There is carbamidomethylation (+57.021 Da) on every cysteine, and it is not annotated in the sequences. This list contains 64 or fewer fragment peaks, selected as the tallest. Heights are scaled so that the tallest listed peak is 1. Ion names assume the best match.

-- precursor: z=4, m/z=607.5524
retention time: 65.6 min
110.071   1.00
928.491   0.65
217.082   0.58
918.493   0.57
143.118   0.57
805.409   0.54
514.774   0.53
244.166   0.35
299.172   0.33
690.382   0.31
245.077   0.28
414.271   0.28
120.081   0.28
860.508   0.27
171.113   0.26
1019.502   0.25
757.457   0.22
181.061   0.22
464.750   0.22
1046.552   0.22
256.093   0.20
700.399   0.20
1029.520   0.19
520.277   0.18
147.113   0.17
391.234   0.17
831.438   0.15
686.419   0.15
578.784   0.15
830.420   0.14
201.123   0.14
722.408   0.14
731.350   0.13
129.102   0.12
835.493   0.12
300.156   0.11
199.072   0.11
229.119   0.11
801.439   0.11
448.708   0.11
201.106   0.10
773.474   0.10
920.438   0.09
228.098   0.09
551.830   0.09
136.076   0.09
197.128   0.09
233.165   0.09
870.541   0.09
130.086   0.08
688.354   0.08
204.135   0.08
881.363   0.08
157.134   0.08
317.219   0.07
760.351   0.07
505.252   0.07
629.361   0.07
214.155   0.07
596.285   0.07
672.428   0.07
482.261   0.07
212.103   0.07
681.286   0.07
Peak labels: y1 (147.113), y3 (317.219), y4 (414.271), y6 (629.361), y7 (700.399), y8 (831.438), y9 (928.491), y9++ (464.750), b2 (245.077), y1-H2O (129.102), y1-NH3 (130.086), a2 (217.082), Imm-H (110.071), Imm-F (120.081), Imm-Y (136.076)
Plausible peptides: {"DEFIYHDMIVHVPMATNPGIK": "90%"}
Modifications: none | Formula: C110H167N27O31S2 | Share of listed intensity explained: 33% | Bonds covered: 8 of 20 | Protein match: Polyamine aminopropyltransferase (speE, A0A857DGS8) | Protein positions: 57-77 | Species: Dehalobacter restrictus | Neutral mass: 2426.180 Da

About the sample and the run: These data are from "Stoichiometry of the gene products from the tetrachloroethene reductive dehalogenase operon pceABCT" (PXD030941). Material from Dehalobacter restrictus was analysed. Protease used: trypsin. Peptides were fragmented with HCD and the spectra were recorded on Orbitrap Exploris 480.